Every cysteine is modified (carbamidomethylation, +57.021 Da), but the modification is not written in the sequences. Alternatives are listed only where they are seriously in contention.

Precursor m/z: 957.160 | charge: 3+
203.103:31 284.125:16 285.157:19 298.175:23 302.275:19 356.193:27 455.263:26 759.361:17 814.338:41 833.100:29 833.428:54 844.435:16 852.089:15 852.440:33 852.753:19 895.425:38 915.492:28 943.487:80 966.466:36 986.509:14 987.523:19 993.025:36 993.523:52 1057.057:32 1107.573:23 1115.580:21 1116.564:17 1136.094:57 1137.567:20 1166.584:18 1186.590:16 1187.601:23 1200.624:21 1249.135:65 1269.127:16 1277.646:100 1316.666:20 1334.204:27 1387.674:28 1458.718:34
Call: TTIGPEGTQVGFFRPETAQGLFVNFR
Confidence: 0.90
Theoretical neutral mass: 2868.4559 Da
Share of listed intensity explained: 49%
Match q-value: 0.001
Protein match: Glycyl-tRNA Synthetase (GlyRS, D7FJG6)
Protein positions: 707-732
Species: Ectocarpus siliculosus
Observed mass: 2868.458 Da
Peaks accounted for:
b2	203.103
int(GPE)	284.125
int(QVG)	285.157
b3-H2O	298.175
y16^2	943.487
y17^2	993.025
y17^2 isotope	993.523
y18^2	1057.057
y19^2	1107.573
y20^2	1136.094
y21^2	1200.624
y22^2	1249.135
y23-NH3^2	1269.127
y23^2	1277.646
y24^2	1334.204

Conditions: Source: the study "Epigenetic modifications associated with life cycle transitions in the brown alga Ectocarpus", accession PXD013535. Organism(s): Ectocarpus siliculosus. Histones acid-extracted from isolated nuclei, TCA-precipitated, separated on 14% SDS-PAGE; bands excised and digested with trypsin/LysC (or chymotrypsin, ArgC, elastase); nanoLC-MS/MS on Q Exactive HF-X or TripleTOF 6600, Mascot search. Sample conditions: strain: Ec32; material: histones from isolated nuclei; extract: acid-extracted histones, SDS-PAGE gel band, protease digest. Digestion of the proteins employed trypsin. Run on Q Exactive HF-X, fragmented with HCD.